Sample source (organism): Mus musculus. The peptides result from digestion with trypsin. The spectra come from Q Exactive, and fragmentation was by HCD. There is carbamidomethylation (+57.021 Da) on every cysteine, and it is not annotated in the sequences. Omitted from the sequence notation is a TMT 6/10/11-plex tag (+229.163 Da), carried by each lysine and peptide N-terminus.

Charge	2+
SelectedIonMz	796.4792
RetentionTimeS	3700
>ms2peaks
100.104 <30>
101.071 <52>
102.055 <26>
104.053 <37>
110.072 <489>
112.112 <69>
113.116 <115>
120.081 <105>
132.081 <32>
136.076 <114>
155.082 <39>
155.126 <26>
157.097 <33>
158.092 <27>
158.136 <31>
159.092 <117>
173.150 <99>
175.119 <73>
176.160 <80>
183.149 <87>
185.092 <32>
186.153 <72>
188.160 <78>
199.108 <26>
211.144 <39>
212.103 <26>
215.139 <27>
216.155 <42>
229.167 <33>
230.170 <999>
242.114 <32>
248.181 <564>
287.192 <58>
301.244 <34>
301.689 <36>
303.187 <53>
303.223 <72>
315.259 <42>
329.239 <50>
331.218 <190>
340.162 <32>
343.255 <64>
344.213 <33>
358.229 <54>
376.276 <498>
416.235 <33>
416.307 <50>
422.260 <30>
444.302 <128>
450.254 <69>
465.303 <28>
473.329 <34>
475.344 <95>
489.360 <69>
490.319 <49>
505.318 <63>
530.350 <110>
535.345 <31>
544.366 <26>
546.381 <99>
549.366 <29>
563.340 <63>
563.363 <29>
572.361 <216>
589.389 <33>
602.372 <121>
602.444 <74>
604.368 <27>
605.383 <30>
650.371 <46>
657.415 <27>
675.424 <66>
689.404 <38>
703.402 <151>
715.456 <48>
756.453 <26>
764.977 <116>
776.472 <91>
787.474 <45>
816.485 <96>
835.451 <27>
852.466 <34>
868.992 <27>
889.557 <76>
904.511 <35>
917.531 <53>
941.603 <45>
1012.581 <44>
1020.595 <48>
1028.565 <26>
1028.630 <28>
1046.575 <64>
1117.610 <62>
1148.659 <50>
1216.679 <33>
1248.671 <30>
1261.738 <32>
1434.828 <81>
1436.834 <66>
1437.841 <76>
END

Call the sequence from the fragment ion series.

The neutral mass is 1590.944 Da for the 2+ precursor at m/z 796.4792.

For the y series, read from the C-terminus and start from water plus a proton (19.018):
y1 376.276: +357.258 = K(+229.16)
y2 475.344: +99.068 = V
y3 546.381: +71.037 = A
y4 675.424: +129.043 = E
y5 776.472: +101.048 = T
y6 889.557: +113.085 = L/I
y7 1020.595: +131.038 = M
y8 1148.659: +128.064 = Q
y9 1261.738: +113.079 = L/I
The whole peptide (MH+) lies 330.21 above the last y ion, matching T with the terminal +229.16

b fragments, read from the N-terminus, starting with one proton (1.007):
b1 331.218: +330.211 = T with the terminal +229.16
b2 444.302: +113.084 = L/I
b3 572.361: +128.059 = Q
b4 703.402: +131.041 = M
b5 816.485: +113.083 = L/I
b6 917.531: +101.046 = T
b7 1046.575: +129.044 = E
b8 1117.610: +71.035 = A
b9 1216.679: +99.069 = V
Difference between MH+ less water and the last b ion: 357.26 = K(+229.16)

The matched peptide is TIQMLTEAVK, calculated mass 1590.942 Da. The steps do not tell L from I, so the letters chosen there are not shown by the ladders.

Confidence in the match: confident, 99%
Identified fragments:
m/z 101.071: imm. Q
m/z 102.055: imm. E
m/z 104.053: imm. M
m/z 230.170: cleaved tag
m/z 303.223: a1
m/z 331.218: b1
m/z 376.276: y1
m/z 416.307: a2
m/z 444.302: b2
m/z 475.344: y2
m/z 544.366: a3
m/z 546.381: y3
m/z 572.361: b3
m/z 657.415: y4-H2O
m/z 675.424: y4
m/z 703.402: b4
m/z 776.472: y5
m/z 787.474: p-H2O++
m/z 816.485: b5
m/z 889.557: y6
m/z 917.531: b6
m/z 1020.595: y7
m/z 1028.565: b7-H2O
m/z 1046.575: b7
m/z 1117.610: b8
m/z 1148.659: y8
m/z 1216.679: b9
m/z 1261.738: y9